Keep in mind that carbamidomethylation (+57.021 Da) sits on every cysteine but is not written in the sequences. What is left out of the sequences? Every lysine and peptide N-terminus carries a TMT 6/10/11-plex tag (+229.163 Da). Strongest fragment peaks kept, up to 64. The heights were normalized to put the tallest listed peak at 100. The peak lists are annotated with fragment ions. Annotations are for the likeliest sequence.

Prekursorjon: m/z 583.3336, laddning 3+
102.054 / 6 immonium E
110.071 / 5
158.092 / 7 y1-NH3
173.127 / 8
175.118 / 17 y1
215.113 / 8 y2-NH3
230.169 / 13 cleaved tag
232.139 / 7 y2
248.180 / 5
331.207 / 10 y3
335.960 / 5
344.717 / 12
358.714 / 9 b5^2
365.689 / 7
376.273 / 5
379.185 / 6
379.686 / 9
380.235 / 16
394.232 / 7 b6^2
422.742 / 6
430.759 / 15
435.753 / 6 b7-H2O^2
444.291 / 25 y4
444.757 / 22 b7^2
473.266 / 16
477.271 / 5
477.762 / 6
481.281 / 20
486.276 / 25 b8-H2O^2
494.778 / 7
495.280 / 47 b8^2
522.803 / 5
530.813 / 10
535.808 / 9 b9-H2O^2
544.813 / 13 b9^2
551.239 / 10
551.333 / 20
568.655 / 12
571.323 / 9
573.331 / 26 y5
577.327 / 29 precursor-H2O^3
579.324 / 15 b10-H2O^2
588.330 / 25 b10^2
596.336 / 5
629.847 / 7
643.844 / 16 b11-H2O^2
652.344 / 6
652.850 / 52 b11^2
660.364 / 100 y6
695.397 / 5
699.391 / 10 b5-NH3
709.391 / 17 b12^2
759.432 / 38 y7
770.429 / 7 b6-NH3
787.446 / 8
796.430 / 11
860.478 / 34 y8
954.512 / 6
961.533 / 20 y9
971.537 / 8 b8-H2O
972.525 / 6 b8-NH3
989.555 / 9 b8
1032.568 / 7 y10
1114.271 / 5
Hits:
#1 RVGSSATTVSEIVGR [99%]
Modifications: only the fixed ones; Chemical formula: C70[13C]4H131N22[15N]O25; Precursor error: -0.1 ppm; Share of listed intensity explained: 70%; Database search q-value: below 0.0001; Taxon: Felis catus; Neutral mass: 1746.979 Da; Residues whose order the peaks leave open: R1-S5

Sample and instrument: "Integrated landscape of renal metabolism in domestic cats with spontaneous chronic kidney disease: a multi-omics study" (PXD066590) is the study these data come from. The sample under study is from Felis catus. Conditions of this sample: material: kidney cortex. The protease here was trypsin. Acquired on Orbitrap Fusion Lumos.